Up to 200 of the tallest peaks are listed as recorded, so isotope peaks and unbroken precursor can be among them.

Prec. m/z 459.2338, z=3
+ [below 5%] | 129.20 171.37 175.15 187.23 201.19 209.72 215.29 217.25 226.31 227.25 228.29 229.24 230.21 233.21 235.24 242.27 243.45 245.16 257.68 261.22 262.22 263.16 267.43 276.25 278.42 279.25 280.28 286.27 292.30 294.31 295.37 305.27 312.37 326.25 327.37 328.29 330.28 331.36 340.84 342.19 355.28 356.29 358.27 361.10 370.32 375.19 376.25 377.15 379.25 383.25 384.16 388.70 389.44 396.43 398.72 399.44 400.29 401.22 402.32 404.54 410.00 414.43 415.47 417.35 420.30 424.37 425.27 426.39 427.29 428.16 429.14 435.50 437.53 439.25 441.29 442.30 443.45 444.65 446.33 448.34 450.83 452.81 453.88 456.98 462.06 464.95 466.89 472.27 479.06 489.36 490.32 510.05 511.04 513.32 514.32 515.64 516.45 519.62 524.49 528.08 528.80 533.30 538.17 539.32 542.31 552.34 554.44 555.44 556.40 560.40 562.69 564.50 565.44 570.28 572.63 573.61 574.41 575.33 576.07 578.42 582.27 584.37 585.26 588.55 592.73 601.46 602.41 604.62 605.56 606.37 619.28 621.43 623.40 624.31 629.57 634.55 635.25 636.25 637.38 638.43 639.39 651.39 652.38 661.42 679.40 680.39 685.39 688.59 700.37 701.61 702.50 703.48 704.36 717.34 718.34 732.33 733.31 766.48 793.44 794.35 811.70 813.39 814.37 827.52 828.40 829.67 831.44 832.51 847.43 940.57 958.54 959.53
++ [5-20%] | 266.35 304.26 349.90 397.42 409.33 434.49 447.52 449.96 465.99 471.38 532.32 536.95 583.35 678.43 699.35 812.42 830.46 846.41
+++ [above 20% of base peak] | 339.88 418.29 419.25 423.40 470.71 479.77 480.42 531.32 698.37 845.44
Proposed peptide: KPEDIDFLNER
Confidence: 0.99
Error: +1.2 ppm | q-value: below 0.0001 | Precursor neutral mass: 1374.680 Da | Residues whose order the peaks leave open: K1-I5
Peak assignments: 209.72 -> y3++, 266.35 -> y4++, 304.26 -> y2, 339.88 -> y5++, 349.90 -> b6++, 397.42 -> y6++, 400.29 -> y3-H2O, 401.22 -> y3-NH3, 402.32 -> y3-NH3 13C, 418.29 -> y3, 419.25 -> y3 13C, 423.40 -> b7++, 470.71 -> b8-H2O++, 479.77 -> b8++, 531.32 -> y4, 532.32 -> y4 13C, 536.95 -> b9++, 583.35 -> b5, 584.37 -> b5 13C, 601.46 -> b10++, 678.43 -> y5, 679.40 -> y5 13C, 698.37 -> b6, 699.35 -> b6 13C, 845.44 -> b7, 846.41 -> b7 13C

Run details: The sample was sourced from Eubacterium limosum. Sample conditions: strain: ATCC 8486; material: cells; medium: defined medium with 50 mM proline betaine; treatment: growth substrate proline betaine. The protein sample was treated with trypsin for digestion. Instrument: Orbitrap Fusion. Fragments were measured at unit resolution, so match them within 0.5 m/z.